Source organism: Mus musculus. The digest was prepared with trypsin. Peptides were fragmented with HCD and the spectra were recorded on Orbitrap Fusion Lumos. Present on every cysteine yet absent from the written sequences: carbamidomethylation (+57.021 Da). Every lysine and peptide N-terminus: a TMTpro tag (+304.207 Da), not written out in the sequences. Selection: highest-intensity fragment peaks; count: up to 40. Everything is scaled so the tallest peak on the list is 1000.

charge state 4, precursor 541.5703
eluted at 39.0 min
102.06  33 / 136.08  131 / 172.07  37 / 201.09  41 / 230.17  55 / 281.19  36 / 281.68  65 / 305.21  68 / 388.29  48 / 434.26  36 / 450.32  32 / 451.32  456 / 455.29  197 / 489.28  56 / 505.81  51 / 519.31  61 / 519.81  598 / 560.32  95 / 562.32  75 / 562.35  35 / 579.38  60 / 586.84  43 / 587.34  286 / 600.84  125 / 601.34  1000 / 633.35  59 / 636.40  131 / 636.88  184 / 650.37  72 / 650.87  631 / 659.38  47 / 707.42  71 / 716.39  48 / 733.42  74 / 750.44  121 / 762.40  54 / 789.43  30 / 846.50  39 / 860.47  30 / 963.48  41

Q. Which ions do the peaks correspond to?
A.
451.32  y(1)
579.38  y(2)
636.40  y(3)
750.44  y(4)
455.29  b(3)++
519.81  b(4)++
601.34  b(5)++
650.87  b(6)++
707.42  b(7)++
562.35  y(2)-NH3
281.68  y(2)-NH3++
733.42  y(4)-NH3
846.50  y(5)-NH3
172.07  int NG
102.06  imm(E)
136.08  imm(Y)
305.21  whole tag

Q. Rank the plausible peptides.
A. KGDEYVINGQK, probability 0.99

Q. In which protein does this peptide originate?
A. Medium-chain specific acyl-CoA dehydrogenase, mitochondrial (Acadm, P45952), residues 179 to 189.

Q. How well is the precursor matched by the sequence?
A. The expected m/z is 541.5702, making the error +0.2 ppm.

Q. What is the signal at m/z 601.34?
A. What appears at m/z 601.34 is b(5)++, namely the first 5 residues (KGDEY), charge 2+.

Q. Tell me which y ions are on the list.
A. y1, y2, y3 and y4.